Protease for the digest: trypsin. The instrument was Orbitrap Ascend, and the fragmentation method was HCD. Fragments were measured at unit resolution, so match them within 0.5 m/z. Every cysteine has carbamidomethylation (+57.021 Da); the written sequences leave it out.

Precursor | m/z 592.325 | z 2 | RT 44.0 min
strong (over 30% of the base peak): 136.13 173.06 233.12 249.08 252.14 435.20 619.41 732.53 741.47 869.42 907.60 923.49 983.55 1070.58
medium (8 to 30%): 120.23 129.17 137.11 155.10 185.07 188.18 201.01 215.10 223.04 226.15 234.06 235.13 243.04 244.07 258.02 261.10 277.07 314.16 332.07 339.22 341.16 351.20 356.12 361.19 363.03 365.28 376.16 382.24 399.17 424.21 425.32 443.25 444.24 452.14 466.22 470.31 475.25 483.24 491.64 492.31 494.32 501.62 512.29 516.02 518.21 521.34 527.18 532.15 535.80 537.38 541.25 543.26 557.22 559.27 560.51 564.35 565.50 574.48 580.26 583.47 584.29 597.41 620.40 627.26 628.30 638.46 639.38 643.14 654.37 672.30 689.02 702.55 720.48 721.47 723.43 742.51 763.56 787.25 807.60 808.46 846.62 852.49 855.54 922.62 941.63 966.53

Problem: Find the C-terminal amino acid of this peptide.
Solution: Arginine (R)

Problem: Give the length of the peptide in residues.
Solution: Peptide length = 10 residues.

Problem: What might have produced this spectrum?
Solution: LSNHISSLFR[Label:13C(6)15N(4)] (high)

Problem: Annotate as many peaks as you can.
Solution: 120.23 (immonium F), 173.06 (a2+), 185.07 (y1+), 201.01 (b2+), 314.16 (y2-H2O+), 332.07 (y2+), 424.21 (a4+), 435.20 (y7++ or b4-NH3+), 452.14 (b4+), 532.15 (y4+), 583.47 (p-H2O++), 619.41 (y5+), 620.40 (y5+ iso1), 732.53 (y6+), 852.49 (b8+), 869.42 (y7+), 983.55 (y8+), 1070.58 (y9+)

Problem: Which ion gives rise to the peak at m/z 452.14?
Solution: m/z 452.14 represents b4+, namely the first 4 residues (LSNH), charge 1+.